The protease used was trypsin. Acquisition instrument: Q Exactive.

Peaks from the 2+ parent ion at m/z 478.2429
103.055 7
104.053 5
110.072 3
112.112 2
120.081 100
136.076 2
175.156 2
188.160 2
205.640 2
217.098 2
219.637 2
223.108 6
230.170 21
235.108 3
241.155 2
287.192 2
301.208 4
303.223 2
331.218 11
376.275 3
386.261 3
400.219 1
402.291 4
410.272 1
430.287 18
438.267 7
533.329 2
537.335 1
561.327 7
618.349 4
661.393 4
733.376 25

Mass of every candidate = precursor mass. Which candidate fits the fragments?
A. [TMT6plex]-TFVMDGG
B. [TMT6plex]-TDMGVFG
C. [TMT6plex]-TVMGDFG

The answer is C, [TMT6plex]-TVMGDFG. Matches (b and y ions) = 1 for A, 3 for B and 6 for C.

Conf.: probable, 95%
Matched peaks: 104.053 M immonium | 120.081 F immonium | 223.108 y2 | 230.170 whole tag | 303.223 a1 | 331.218 b1 | 402.291 a2 | 430.287 b2 | 533.329 a3 | 561.327 b3 | 618.349 b4 | 733.376 b5